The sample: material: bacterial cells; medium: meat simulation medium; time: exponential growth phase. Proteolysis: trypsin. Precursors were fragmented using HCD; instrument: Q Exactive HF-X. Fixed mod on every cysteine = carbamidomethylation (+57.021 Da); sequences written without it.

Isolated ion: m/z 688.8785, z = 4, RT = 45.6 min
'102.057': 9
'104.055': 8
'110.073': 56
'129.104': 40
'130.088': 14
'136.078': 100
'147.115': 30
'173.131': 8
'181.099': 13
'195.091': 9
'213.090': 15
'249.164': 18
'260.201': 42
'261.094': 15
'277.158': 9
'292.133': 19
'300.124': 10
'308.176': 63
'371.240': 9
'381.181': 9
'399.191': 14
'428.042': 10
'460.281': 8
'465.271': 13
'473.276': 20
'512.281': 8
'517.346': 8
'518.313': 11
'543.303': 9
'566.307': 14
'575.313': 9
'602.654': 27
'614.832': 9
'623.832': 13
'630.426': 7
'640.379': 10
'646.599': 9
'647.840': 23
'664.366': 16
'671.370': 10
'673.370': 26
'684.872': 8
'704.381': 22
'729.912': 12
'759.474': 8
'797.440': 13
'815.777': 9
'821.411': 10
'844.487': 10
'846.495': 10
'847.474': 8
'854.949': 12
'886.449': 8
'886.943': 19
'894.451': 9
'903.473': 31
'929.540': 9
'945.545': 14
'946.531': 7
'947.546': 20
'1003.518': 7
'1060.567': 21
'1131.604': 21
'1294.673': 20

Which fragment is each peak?
mz,ion
147.115,y1 +K
260.201,y2 +I
517.346,y4 +KE
630.426,y5 +L
759.474,y6 +E
945.545,y8 +GE
473.276,y8++
1060.567,y9 +D
1131.604,y10 +A
566.307,y10++
1294.673,y11 +Y
647.840,y11++
704.381,y12++ +I
797.440,y14++ +SV
854.949,y15++ +D
903.473,y16++ +P
602.654,y16+++
815.777,y22+++
308.176,b3 +IGH
518.313,b5 +PI
846.495,b8 +KEA
947.546,b9 +T
623.832,b12++ +PDS
673.370,b13++ +V
729.912,b14++ +I
129.104,y1-H2O
130.088,y1-NH3
929.540,b9-H2O
465.271,b9-H2O++
614.832,b12-H2O++
664.366,b13-H2O++
195.091,int(GH)
213.090,int(PD)
249.164,int(IY-CO)
277.158,int(IY)
300.124,int(PDS)
399.191,int(EATP)
512.281,int(PDSVI)
640.379,int(PIKEAT)
102.057,imm E
110.073,imm H
136.078,imm Y

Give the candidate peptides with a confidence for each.
IGHPIKEATPDSVIYADGEELKEIK
Estimated confidence: 99%

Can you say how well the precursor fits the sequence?
The calculated m/z equals 688.8655; accordingly, the error equals +18.8 ppm.